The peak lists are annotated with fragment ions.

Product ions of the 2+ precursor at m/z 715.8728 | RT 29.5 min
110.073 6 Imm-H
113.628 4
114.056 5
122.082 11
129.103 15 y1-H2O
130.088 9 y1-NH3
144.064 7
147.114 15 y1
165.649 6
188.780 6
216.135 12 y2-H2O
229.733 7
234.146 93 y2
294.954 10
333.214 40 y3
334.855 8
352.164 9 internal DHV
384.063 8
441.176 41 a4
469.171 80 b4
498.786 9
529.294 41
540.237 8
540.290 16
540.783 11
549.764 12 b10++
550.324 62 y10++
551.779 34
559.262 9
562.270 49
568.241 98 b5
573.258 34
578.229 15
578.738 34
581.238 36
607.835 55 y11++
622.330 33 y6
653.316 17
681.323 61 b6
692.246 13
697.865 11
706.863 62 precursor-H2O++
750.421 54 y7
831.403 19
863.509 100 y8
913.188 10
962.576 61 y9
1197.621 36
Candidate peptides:
* TDDHVIKGTMVSK (99%)
Formula: C60H103N17O21S
Error: +5.3 ppm
Intensity explained: 66%
Cleavages seen: 9 of 12
From protein: All-trans-retinol dehydrogenase [NAD(+)] ADH7 (ADH7, P40394)
Position in protein: 61-73
Protein's organism: Homo sapiens

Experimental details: In terms of species, the sample is from Homo sapiens. The protein sample was treated with trypsin for digestion. Which fragmentation method? HCD.